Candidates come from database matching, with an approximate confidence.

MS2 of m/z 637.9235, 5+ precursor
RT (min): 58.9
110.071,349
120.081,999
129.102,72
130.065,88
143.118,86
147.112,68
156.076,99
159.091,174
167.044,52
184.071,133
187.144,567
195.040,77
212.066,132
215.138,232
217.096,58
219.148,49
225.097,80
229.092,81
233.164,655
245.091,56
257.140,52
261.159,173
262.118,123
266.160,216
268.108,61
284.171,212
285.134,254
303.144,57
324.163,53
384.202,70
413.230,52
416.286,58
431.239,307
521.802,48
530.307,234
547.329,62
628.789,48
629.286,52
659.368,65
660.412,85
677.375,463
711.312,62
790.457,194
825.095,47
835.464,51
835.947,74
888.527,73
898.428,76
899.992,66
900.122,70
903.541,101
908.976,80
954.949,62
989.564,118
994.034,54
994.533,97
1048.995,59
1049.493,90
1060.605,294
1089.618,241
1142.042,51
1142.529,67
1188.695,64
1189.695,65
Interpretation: IFNNPEHSLM[Oxidation]GLEQFSHVWILFVFHK
Match confidence: 0.99
PTMs: oxidation on M10 | Molecular formula: C152H217N37O37S | Monoisotopic mass: 3184.5957 Da | Matched intensity: 67% | Measured neutral mass: 3184.581 Da | Order taken from the database: I1-F2, N3-M10, E13-H17
Peak identities: [(120.08, "imm. F"), (233.16, "a2"), (677.38, "y5"), (110.07, "imm. H"), (431.24, "y3"), (285.13, "internal-FH"), (1089.62, "y8"), (530.31, "y4"), (266.16, "y2-H2O"), (284.17, "y2"), (790.46, "y6"), (159.09, "imm. W"), (261.16, "b2"), (262.12, "internal-FN"), (903.54, "y7"), (994.53, "y16²⁺ iso1"), (1049.49, "b18²⁺ iso1"), (229.09, "internal-NN"), (225.10, "internal-HS"), (908.98, "y14²⁺"), (835.95, "y13-NH3²⁺"), (129.10, "y1-H2O"), (384.20, "internal-VFH"), (147.11, "y1"), (1189.70, "y9 iso1"), (1188.70, "y9"), (711.31, "internal-PEHSLM[Oxidation]"), (1049.00, "b18²⁺"), (994.03, "y16²⁺"), (324.16, "internal-SHV"), (257.14, "internal-FH-CO"), (413.23, "y3-H2O"), (629.29, "b11²⁺ iso1"), (1142.04, "b19²⁺"), (628.79, "b11²⁺")]

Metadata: Species sampled: Homo sapiens. Protease for the digest: trypsin. Fragmentation used: HCD.